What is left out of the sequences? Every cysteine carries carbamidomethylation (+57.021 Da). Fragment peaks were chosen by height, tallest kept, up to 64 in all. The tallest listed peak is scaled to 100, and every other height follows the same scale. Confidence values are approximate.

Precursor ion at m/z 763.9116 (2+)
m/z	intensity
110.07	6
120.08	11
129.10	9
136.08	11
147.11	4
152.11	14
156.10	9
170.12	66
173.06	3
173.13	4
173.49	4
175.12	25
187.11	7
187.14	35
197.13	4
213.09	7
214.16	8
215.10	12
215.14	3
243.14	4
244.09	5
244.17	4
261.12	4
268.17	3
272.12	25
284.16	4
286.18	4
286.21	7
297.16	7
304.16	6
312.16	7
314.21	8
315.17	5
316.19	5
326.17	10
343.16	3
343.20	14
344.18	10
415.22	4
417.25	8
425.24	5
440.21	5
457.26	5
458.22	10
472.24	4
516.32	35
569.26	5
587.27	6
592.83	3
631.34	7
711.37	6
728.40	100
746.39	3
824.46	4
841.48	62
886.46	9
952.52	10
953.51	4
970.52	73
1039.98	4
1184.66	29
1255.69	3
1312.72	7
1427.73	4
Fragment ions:
- internal DG, 173.06
- y1, 175.12
- a2, 187.11
- internal PD, 213.09
- b2, 215.10
- internal EL-28, 215.14
- internal EL, 243.14
- internal DGA, 244.09
- b3, 272.12
- internal AK(hib), 286.18
- y2, 304.16
- internal PDV, 312.16
- internal K(hib)E-28, 316.19
- internal LPD, 326.17
- internal GAK(hib), 343.20
- internal K(hib)E, 344.18
- internal AK(hib)E, 415.22
- y3, 417.25
- internal LPDV, 425.24
- internal K(hib)EL, 457.26
- internal GAK(hib)E, 472.24
- y4, 516.32
- y9(2+), 592.83
- y5, 631.34
- y6-17, 711.37
- y6, 728.40
- y7-17, 824.46
- y7, 841.48
- y8-18, 952.52
- y8, 970.52
- y9, 1184.66
- y10, 1255.69
- y11, 1312.72
Shortlist:
1. VDGAK(hib)ELPDVLER [90%]
Mods: hydroxyisobutyrylation on K5 | Formula: C66H111N17O24 | Theoretical neutral mass: 1525.7988 Da | Precursor error: +6.5 ppm | Bond coverage: 11 of 12 | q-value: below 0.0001 | Protein's organism: Mus musculus | Precursor neutral mass: 1525.809 Da | Residues whose order the peaks leave open: V1-D2

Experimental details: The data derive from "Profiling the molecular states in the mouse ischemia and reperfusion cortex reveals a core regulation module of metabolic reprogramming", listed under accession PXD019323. The biological material was derived from Mus musculus. Digest: trypsin. Acquisition details: instrument Q Exactive Plus, fragmentation HCD.